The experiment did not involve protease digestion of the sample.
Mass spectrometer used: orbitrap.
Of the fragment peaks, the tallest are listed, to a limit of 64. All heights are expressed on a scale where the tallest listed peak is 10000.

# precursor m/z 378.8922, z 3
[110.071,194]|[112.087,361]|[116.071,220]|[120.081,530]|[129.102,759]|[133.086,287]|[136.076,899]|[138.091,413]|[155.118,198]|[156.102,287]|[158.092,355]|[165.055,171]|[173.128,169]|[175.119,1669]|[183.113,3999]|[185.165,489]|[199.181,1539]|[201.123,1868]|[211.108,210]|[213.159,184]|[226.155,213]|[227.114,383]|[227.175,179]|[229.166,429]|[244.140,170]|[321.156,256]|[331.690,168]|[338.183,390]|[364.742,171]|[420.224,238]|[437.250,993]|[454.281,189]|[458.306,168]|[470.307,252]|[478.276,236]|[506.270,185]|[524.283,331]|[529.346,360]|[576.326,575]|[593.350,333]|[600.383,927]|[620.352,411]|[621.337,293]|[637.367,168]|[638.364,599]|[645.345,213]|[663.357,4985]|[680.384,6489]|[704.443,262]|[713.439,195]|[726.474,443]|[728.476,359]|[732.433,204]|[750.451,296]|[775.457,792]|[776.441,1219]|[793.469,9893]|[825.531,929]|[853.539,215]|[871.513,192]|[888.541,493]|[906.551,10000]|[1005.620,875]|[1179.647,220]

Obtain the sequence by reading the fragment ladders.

Neutral mass 1133.655 Da (precursor m/z 378.8922, 3+).

y-ion ladder, read starting at the C-terminus, from H2O plus a proton (19.018):
y1 175.119: +156.101 = R
y2 338.183: +163.064 = Y
y3 437.250: +99.067 = V
y4 593.350: +156.100 = R
y5 680.384: +87.034 = S
y6 793.469: +113.085 = L/I
y7 906.551: +113.082 = L/I
y8 1005.620: +99.069 = V
What remains between the final y ion and the whole peptide (MH+)? 129.04 = E

Matched to EVLISRVYR, 1133.656 Da calc. Telling L from I takes more than these masses.

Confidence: 0.99
Marked peaks:
112.087 Imm-R-NH3
136.076 Imm-Y
158.092 y1-NH3
175.119 y1
199.181 int LI-CO
201.123 a2
211.108 b2-H2O
227.175 int LI
244.140 int SR
321.156 y2-NH3
331.690 y5-H2O++
338.183 y2
420.224 y3-NH3
437.250 y3
470.307 int LISR
506.270 int SRVY
576.326 y4-NH3
593.350 y4
663.357 y5-NH3
680.384 y5
775.457 y6-H2O
776.441 y6-NH3
793.469 y6
888.541 y7-H2O
906.551 y7
1005.620 y8
Likely also present: IVVPKAAIVAR (3+, m/z 379.59): b2 213.159, y4 458.306, y5 529.346, y6 600.383, y7 728.476, y8 825.531